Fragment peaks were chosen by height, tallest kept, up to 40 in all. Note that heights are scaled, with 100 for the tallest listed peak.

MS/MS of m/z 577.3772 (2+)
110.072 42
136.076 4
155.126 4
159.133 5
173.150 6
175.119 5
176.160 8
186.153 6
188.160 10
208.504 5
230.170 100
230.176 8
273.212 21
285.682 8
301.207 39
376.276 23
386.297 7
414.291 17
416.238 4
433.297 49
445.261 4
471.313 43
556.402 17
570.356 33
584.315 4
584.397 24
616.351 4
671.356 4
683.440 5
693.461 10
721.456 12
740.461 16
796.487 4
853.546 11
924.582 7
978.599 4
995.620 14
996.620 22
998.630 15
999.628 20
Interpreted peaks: {"imm. H": 110.072, "tag ion": 230.170, "a1": 273.212, "b1": 301.207, "y1": 376.276, "a2": 386.297, "b2": 414.291, "y2": 433.297, "b3": 471.313, "a4": 556.402, "y3": 570.356, "b4": 584.397, "y4": 683.440, "a5": 693.461, "b5": 721.456, "y5": 740.461, "y6": 853.546}
Sequence: [TMT6plex]-ALGLHGK[TMT6plex] (confidence 99%)
Mods: a TMT 6/10/11-plex tag on the N-terminus and a TMT 6/10/11-plex tag on K7 | Precursor mass error: +1.2 ppm | Share of listed intensity explained: 73% | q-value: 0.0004 | Source protein: ATP-binding cassette sub-family D member 3 (ABCD3, P28288) | Residues: 32-38 | Observed mass: 1152.740 Da

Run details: The origin of the sample is Homo sapiens. Sample details: run type: fraction series; material: cells; fraction: 7. Protease used: trypsin. The spectra come from Q Exactive HF, and fragmentation was by HCD.